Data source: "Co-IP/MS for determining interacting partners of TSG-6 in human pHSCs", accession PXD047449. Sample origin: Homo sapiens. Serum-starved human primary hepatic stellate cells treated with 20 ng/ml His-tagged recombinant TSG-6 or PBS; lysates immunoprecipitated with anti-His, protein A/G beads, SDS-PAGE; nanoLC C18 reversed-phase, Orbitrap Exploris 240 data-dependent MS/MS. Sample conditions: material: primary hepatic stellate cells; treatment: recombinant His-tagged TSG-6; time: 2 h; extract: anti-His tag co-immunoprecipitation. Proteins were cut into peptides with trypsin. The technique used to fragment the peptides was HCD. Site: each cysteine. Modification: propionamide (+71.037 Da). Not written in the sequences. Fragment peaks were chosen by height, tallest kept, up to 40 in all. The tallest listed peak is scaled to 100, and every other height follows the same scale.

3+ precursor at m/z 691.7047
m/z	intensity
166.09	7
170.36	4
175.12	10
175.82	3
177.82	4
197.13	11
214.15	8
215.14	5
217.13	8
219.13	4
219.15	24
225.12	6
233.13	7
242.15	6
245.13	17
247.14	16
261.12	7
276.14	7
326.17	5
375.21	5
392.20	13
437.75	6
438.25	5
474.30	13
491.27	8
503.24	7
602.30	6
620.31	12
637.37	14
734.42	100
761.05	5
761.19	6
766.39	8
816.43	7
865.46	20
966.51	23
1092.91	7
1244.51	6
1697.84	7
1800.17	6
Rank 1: VFQPFFVELTMPYSVIR
Assignment confidence: confident
Modified residues: none; Chemical formula: C101H149N21O24S; Monoisotopic mass: 2072.0805 Da; Mass error: +5.7 ppm; Matched intensity: 74%; Cleavages seen: 8 of 16; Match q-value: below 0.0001; Taxon: Bos taurus
Ions assigned: y1 at 175.12; internal LT-H2O at 197.13; internal LT at 215.14; internal PF-CO at 217.13; a2 at 219.15; internal PY-CO at 233.13; internal PF at 245.13; b2 at 247.14; internal PY at 261.12; internal FQ at 276.14; internal PFF at 392.20; y4 at 474.30; internal PFFV at 491.27; b5-NH3 at 602.30; internal PFFVE at 620.31; y5 at 637.37; y6 at 734.42; b6 at 766.39; b7 at 865.46; y8 at 966.51